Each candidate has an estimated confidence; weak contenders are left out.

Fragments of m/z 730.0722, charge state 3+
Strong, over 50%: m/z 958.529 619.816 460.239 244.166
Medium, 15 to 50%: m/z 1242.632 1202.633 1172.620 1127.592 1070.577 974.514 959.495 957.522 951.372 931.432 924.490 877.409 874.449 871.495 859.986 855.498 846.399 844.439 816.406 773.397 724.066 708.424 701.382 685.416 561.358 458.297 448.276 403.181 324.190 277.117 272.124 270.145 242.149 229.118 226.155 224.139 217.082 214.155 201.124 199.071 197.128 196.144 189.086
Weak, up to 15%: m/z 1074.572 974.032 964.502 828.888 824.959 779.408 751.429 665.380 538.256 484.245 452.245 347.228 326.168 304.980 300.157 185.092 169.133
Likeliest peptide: QIVEAFGIKPQFETDKIPK
Estimated confidence: very likely, 90%
Error: +0.4 ppm | Explained intensity: 25% | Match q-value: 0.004 | Stretches of unproven order: Q1-I2, A5-K9, P10-I17, P18-K19
Explained peaks: 214.155 is a2, 224.139 is b2-18, 226.155 is y2-18, 242.149 is b2, 244.166 is y2, 300.157 is internal-VEA, 324.190 is b3-17, 452.245 is b4-18, 724.066 is precursor-18^3+, 859.986 is y15^2+, 924.490 is y16^2+, 964.502 is b17-17^2+, 974.032 is y17^2+, 1202.633 is y10

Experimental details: The proteins had been digested by trypsin. Spectra were acquired by HCD fragmentation; the instrument was Q Exactive HF-X.